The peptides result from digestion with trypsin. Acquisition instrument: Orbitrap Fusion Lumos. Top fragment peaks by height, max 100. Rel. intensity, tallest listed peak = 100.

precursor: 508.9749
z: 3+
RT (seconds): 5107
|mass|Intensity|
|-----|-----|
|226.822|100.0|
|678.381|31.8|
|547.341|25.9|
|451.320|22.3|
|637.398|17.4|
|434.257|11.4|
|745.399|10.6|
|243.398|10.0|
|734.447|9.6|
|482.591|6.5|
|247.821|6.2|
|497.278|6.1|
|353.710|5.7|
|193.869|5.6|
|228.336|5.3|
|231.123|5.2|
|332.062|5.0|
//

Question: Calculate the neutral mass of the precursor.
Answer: A neutral mass of 1523.903 Da follows from (m/z − 1.00728) × 3.

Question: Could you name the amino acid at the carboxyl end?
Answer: K = lysine.

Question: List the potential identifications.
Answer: [TMTpro]-EIMLPWK[TMTpro] (0.99)

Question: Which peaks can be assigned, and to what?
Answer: 451.320 y1; 637.398 y2; 734.447 y3; 434.257 b1; 547.341 b2; 678.381 b3

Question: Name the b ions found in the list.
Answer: b1, b2 and b3.

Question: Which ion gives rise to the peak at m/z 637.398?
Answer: Peak m/z 637.398 -> y2: the last 2 residues (WK), charge 1+.